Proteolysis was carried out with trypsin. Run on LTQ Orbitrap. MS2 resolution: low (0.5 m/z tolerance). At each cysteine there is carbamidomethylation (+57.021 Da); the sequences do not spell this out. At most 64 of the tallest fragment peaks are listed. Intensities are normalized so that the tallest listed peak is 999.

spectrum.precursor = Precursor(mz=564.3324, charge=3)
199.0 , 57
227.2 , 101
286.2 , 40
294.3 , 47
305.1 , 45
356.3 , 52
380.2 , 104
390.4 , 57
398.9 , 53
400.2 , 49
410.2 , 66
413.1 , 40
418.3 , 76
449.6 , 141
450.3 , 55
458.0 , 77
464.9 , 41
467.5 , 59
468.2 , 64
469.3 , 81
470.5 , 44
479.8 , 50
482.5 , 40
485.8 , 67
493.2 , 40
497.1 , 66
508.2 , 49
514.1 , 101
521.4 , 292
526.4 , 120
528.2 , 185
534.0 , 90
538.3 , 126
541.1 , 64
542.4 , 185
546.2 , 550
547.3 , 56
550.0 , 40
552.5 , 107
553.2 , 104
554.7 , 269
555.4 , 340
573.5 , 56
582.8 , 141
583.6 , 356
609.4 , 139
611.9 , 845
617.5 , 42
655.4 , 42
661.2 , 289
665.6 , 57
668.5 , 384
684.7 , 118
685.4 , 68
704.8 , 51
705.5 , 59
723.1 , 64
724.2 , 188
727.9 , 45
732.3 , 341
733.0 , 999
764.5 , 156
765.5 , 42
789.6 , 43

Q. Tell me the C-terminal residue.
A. R (arginine).

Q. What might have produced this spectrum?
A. LLELGPK[Label:13C(6)]PEVAQQTR[Label:13C(6)], 0.99

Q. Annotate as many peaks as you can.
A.
410.2  y3+ +QTR[Label:13C(6)]
538.3  y4+ +Q
609.4  y5+ +A
583.6  y10++
611.9  y11++ +G
668.5  y12++ +L
733.0  y13++ +E
789.6  y14++ +L
227.2  b2+ +LL
356.3  b3+ +E
469.3  b4+ +L
526.4  b5+ +G
705.5  b13++

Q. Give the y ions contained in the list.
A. y3, y4, y5, y10, y11, y12, y13 and y14.

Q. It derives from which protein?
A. Coatomer subunit alpha (Copa, Q8CIE6), residues 1128 to 1142.